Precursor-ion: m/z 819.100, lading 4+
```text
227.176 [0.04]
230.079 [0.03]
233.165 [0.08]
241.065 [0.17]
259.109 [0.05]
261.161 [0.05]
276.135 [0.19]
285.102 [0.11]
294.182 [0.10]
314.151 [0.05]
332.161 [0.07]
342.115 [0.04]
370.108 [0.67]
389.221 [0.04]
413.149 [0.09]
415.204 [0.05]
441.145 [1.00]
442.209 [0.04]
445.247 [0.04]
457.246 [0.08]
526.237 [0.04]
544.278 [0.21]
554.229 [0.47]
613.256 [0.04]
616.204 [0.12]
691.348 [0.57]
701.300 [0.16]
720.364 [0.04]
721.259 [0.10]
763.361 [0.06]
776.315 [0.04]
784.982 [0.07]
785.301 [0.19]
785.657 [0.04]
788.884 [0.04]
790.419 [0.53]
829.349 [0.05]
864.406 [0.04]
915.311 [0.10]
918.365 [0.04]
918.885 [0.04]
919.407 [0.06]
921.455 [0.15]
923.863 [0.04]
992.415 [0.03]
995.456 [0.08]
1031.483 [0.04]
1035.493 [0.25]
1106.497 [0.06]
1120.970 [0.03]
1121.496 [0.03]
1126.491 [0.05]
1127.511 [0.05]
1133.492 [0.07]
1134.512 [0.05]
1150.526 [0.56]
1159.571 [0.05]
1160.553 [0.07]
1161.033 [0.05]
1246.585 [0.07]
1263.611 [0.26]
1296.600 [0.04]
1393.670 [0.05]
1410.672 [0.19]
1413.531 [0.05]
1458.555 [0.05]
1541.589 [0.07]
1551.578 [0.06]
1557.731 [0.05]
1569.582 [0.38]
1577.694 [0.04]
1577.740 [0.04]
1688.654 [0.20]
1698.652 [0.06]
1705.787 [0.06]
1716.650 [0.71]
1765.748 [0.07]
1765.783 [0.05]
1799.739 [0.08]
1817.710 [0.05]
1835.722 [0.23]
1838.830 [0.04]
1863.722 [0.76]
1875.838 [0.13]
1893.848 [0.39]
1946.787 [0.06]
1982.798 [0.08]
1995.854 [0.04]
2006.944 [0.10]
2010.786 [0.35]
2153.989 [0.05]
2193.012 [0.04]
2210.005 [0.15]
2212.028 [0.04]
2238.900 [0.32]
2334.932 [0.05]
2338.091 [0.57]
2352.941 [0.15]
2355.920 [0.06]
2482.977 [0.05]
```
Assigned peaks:
294.182 → y2 +FK
457.246 → y3 +Y
544.278 → y4 +S
691.348 → y5 +F
790.419 → y6 +V
921.455 → y7 +M
1035.493 → y8 +N
1150.526 → y9 +D
1263.611 → y10 +L
1410.672 → y11 +F
285.102 → b2 +M[Oxidation]H
616.204 → b5 +SED
915.311 → b8 +SPD
721.259 → b12++
1569.582 → b13 +Q
785.301 → b13++
1716.650 → b14 +F
1863.722 → b15 +F
2010.786 → b16 +F
2238.900 → b18 +LD
2352.941 → b19 +N
784.982 → b19+++
1133.492 → y9-NH3
1246.585 → y10-NH3
1551.578 → b13-H2O
1698.652 → b14-H2O
1946.787 → b16-CH4SO
2334.932 → b19-H2O
1541.589 → a13
1688.654 → a14
1835.722 → a15
1982.798 → a16
230.079 → int DN
233.165 → int FL-CO
261.161 → int FL
276.135 → int QF
Peptide: M[Oxidation]HSEDSPDHHDHQFFFLDNMVFSYFK
Confidence: fairly confident, 95%
Formula: C149H197N37O44S2 | Monoisotopic mass: 3272.3757 Da | Share of listed intensity explained: 54% | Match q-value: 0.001 | Protein: Hemopexin (hpx, Q6PHG2) | Position in protein: 108-133 | Protein's organism: Danio rerio

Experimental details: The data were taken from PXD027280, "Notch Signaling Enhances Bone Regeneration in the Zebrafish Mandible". The biological source of the sample is Danio rerio. Sample conditions: material: regenerating mandible tissue. Proteins were subjected to digestion with trypsin. Instrument | Q Exactive HF. Charge deconvolution was applied to those fragments whose charge was readable.